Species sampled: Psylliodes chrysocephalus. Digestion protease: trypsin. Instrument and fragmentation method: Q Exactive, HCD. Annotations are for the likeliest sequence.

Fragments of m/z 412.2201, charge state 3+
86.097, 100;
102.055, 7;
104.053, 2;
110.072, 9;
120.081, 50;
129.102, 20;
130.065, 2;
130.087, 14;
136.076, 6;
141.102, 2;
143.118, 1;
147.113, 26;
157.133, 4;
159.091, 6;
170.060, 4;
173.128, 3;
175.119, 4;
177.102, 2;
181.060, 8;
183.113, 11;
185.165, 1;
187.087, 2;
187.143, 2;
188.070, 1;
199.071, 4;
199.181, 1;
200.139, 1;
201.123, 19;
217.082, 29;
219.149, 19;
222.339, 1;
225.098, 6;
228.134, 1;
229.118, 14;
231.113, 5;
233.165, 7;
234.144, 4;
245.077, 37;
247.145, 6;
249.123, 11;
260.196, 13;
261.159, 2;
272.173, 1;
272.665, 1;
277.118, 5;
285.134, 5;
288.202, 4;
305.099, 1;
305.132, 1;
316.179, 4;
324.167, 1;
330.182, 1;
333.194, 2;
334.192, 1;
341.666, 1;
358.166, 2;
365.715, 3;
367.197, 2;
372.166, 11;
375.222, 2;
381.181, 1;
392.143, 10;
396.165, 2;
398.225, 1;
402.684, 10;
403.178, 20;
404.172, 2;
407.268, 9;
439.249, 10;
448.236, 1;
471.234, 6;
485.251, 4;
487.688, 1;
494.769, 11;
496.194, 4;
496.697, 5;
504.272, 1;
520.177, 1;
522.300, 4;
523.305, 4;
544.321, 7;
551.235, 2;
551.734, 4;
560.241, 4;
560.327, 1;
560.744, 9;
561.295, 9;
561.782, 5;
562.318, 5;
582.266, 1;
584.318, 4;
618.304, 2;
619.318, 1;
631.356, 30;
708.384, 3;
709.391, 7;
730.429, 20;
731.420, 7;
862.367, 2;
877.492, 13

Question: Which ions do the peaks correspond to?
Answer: immonium L/I (86.097), immonium E (102.055), immonium H (110.072), immonium F (120.081), y1-H2O (129.102), y1-NH3 (130.087), y1 (147.113), a2 (201.123), int(DE-CO) (217.082), int(FV-CO) (219.149), int(SH) (225.098), b2 (229.118), int(FL-CO) (233.165), int(DE) (245.077), int(FV) (247.145), int(EF-CO) (249.123), y2 (260.196), int(FL) (261.159), y4++ (272.665), int(EF) (277.118), int(HF) (285.134), y5++ (316.179), int(VSH) (324.167), b3 (358.166), y6++ (365.715), int(SHF) (372.166), int(DEF) (392.143), y3 (407.268), y7++ (439.249), int(FVSH) (471.234), int(SHFL) (485.251), y8-H2O++ (494.769), y4 (544.321), y5 (631.356), y6 (730.429), y7 (877.492)

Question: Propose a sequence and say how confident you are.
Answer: LDEFVSHFLK
Confidence: 99%

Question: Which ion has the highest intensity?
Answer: m/z 86.097 is assigned as immonium L/I, that is, the immonium ion of leucine or isoleucine.

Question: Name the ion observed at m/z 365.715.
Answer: Identity of m/z 365.715: y6++ - the last 6 residues (VSHFLK), charge 2+.